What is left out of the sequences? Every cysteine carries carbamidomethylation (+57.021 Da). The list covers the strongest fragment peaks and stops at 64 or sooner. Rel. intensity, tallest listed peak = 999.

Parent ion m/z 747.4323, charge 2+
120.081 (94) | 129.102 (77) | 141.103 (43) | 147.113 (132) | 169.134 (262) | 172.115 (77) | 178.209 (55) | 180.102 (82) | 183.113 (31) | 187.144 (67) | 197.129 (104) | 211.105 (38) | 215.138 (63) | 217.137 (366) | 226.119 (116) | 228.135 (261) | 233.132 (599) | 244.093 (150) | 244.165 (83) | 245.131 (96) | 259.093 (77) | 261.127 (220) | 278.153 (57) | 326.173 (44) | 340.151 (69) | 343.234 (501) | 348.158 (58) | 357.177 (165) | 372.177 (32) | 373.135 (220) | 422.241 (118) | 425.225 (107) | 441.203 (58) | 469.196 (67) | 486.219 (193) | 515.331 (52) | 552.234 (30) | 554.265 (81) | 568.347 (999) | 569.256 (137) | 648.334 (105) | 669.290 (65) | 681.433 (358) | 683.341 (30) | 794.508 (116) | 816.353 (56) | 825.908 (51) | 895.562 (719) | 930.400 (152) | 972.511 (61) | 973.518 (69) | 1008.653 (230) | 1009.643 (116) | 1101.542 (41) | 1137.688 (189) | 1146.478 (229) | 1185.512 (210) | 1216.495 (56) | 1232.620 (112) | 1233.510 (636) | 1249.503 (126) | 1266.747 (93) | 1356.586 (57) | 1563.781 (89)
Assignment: INEEITIIPQPVK - 0.99
Chemical formula: C68H116N16O21; Calculated monoisotopic mass: 1492.8501 Da; Precursor mass error: -0.0 ppm; Explained intensity: 53%; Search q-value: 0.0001; Organism: Trichoplusia ni
Matched peaks:
120.081 (94) = ? | 129.102 (77) = y1-H2O | 141.103 (43) = ? | 147.113 (132) = y1 | 169.134 (262) = PV-CO internal | 172.115 (77) = ? | 178.209 (55) = ? | 180.102 (82) = ? | 183.113 (31) = ? | 187.144 (67) = IT-CO internal | 197.129 (104) = PV internal | 211.105 (38) = b2-NH3 | 215.138 (63) = IT internal | 217.137 (366) = ? | 226.119 (116) = PQ internal | 228.135 (261) = b2 | 233.132 (599) = ? | 244.093 (150) = NE internal | 244.165 (83) = ? | 245.131 (96) = ? | 259.093 (77) = EE internal | 261.127 (220) = ? | 278.153 (57) = ? | 326.173 (44) = ? | 340.151 (69) = b3-NH3 | 343.234 (501) = y3 | 348.158 (58) = ? | 357.177 (165) = b3 | 372.177 (32) = EEI internal | 373.135 (220) = NEE internal | 422.241 (118) = PQPV internal | 425.225 (107) = ? | 441.203 (58) = ? | 469.196 (67) = b4-NH3 | 486.219 (193) = b4 | 515.331 (52) = ? | 552.234 (30) = ? | 554.265 (81) = ? | 568.347 (999) = y5 | 569.256 (137) = ? | 648.334 (105) = ? | 669.290 (65) = ? | 681.433 (358) = y6 | 683.341 (30) = ? | 794.508 (116) = y7 | 816.353 (56) = ? | 825.908 (51) = ? | 895.562 (719) = y8 | 930.400 (152) = ? | 972.511 (61) = ? | 973.518 (69) = ? | 1008.653 (230) = y9 | 1009.643 (116) = ? | 1101.542 (41) = ? | 1137.688 (189) = y10 | 1146.478 (229) = ? | 1185.512 (210) = ? | 1216.495 (56) = ? | 1232.620 (112) = ? | 1233.510 (636) = ? | 1249.503 (126) = ? | 1266.747 (93) = ? | 1356.586 (57) = ? | 1563.781 (89) = ?

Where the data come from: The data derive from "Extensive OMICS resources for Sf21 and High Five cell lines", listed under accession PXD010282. The study covers Spodoptera frugiperda and Trichoplusia ni. Experimental condition: strain: High Five; material: cells; extract: tryptic peptides, high pH reversed-phase prefractionated; method: MaxQuant Andromeda peak list, HCD FTMS. Digestion was done with trypsin. Fragment peaks have been charge-reduced to 1+ wherever their charge could be determined.